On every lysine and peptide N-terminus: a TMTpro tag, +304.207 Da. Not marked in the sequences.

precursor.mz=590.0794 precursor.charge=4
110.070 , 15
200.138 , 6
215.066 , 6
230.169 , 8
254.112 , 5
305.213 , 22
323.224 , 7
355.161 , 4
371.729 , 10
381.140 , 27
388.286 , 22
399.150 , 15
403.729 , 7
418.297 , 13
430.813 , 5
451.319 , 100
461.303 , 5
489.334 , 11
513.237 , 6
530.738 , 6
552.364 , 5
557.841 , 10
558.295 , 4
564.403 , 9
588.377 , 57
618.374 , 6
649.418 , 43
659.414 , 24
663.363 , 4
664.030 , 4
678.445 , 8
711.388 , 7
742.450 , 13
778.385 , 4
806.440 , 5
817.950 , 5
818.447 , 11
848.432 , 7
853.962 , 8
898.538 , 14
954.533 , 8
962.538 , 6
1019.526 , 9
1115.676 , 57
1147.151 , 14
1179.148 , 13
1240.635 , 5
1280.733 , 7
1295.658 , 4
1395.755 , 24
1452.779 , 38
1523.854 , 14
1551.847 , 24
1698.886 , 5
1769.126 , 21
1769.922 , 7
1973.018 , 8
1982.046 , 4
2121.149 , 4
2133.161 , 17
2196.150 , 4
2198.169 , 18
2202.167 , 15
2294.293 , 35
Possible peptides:
1. LAEDDKDGVM[Oxidation]AHK [0.99]
Modified residues: oxidation on M10; Elemental formula: C83[13C]21H172N20[15N]6O32S; Monoisotopic mass: 2356.2878 Da; Cleavages seen: 11 of 12; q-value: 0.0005; Order not shown by the fragments: none
Identified fragments:
  110.070 immonium H
  305.213 whole tag
  371.729 y4-CH4SO++
  403.729 y4++
  418.297 b1+
  451.319 y1+
  489.334 b2+
  588.377 y2+
  618.374 b3+
  659.414 y3+
  663.363 internal DDK
  742.450 y4-CH4SO+
  778.385 internal DDKD
  848.432 b5+
  898.538 y6-CH4SO+
  962.538 y6+
  1179.148 p++
  1280.733 b6+
  1395.755 b7+
  1452.779 b8+
  1523.854 a9+
  1551.847 b9+
  1698.886 b10+
  1769.922 b11+

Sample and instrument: In terms of species, the sample is from Mus musculus. The sample: strain: C57BL/6J; genotype: wild type; mixed in run: ages 6, 15, 24 and 30 months. The digesting enzyme was trypsin. The peptides were measured on Orbitrap Fusion Lumos.